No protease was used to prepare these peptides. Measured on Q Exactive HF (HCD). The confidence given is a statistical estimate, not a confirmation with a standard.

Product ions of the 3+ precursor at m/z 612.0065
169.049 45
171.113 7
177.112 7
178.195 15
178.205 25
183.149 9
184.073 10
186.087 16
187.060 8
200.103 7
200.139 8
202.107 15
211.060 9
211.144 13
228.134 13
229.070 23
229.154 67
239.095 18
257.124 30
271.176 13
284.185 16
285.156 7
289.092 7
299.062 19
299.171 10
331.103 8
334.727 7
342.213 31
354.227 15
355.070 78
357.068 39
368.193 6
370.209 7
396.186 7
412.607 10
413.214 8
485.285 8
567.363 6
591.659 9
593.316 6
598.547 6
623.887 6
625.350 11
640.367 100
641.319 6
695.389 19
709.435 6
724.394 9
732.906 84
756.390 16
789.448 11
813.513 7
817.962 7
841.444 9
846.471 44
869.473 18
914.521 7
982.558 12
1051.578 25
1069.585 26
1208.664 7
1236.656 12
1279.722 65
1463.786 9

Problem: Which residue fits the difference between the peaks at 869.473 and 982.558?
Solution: The spacing of 113.085 matches leucine or isoleucine (L/I), whose residue mass is 113.084.

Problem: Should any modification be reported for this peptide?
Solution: Negative.

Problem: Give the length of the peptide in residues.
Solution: Number of residues: 18.

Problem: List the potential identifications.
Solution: AAGGIGQPLSLLMKMHPL (99%)

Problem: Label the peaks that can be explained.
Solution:
mz,ion
171.113,int(GI)
186.087,int(GQ)
200.103,b3
211.144,y2-H2O
228.134,int(GGI)
229.154,y2
257.124,b4
285.156,int(GGIG)
299.171,int(IGQ)
342.213,a5
370.209,b5
625.350,y5
640.367,y11++
695.389,y12-H2O++
724.394,y13-NH3++
732.906,y13++
756.390,y6
789.448,y14++
817.962,y15++
846.471,y16++
869.473,y7
982.558,y8
1051.578,y9-H2O
1069.585,y9
1279.722,y11

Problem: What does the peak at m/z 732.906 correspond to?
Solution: The annotation at m/z 732.906 is y13++, which stands for the last 13 residues (GQPLSLLMKMHPL), charge 2+.

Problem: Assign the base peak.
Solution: It is y11++ at m/z 640.367: the last 11 residues (PLSLLMKMHPL), charge 2+.

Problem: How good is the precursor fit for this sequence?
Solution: Error -1.5 ppm vs. calculated m/z 612.0074.